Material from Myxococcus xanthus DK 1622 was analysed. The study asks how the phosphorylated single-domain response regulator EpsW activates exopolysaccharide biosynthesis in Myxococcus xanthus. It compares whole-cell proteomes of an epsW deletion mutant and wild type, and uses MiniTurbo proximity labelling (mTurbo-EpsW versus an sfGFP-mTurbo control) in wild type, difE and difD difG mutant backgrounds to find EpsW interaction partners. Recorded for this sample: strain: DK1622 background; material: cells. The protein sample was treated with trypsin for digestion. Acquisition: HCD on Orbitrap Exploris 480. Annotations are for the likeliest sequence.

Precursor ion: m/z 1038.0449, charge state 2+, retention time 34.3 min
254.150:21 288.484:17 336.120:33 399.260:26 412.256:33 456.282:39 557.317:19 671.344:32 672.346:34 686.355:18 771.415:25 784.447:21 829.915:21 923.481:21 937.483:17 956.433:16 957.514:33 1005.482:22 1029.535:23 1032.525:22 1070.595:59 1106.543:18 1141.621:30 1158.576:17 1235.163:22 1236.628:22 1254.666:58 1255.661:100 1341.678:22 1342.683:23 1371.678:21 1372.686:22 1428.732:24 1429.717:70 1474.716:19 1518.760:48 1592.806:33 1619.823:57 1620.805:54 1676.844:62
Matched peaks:
1676.844 → b17
1070.595 → b11
1619.823 → b16
1518.760 → b15
456.282 → y5
672.346 → b7
957.514 → b10
1141.621 → b12
399.260 → y4
771.415 → b8
1029.535 → parent-NH3 2+
1372.686 → b14 iso1
1005.482 → y10
1371.678 → b14
254.150 → GPV internal
829.915 → b17-H2O 2+
686.355 → b14 2+
Top hit: RAAQGTSVSVIADDFTGPVAL
Probability correct: 90%
Elemental formula: C90H147N25O31 | Theoretical neutral mass: 2074.0695 Da | Mass error: +2.8 ppm | Explained intensity: 44% | Protein's organism: Myxococcus xanthus | Termini: one end was not made by the enzyme | Stretches of unproven order: R1-S7, S9-V10, P18-L21